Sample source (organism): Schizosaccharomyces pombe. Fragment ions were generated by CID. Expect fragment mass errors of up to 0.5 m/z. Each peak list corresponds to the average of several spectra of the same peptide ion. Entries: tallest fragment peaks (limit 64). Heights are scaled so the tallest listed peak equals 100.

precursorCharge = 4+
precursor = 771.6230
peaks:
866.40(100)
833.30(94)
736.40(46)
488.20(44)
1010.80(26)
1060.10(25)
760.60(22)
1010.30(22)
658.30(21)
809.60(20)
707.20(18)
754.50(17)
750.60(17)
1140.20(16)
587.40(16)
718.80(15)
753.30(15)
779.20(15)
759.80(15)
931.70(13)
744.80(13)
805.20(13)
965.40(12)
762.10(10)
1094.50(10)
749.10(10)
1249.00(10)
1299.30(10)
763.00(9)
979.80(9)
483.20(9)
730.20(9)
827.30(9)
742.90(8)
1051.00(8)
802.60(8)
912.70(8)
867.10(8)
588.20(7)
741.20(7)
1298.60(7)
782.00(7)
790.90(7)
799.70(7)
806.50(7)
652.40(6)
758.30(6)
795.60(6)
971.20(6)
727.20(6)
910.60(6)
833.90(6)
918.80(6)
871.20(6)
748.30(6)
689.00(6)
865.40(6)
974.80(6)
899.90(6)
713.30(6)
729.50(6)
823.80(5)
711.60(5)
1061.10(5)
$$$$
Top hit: ISPAEIDAVLM(+15.99)QHPDVSEAVC(+57.02)FAVPDEK
Confidence: highly likely, 90%
Could also be: none in contention
Modifications: oxidation on M11 and carbamidomethylation on C21
Chemical formula: C134H211N33O46S2
Bonds covered: 10 of 27
Organism: Schizosaccharomyces pombe
Fragment ions:
ion	m/z
y8++	483.20
y4	488.20
y5	587.40
y6	658.30
y19+++	730.20
b14++	759.80
b16++	867.10
b17++	910.60
y8	965.40
b19++	1010.80
b20-H2O++	1051.00
b20++	1060.10
y19++	1094.50
b21++	1140.20
b23++	1249.00
b24++	1298.60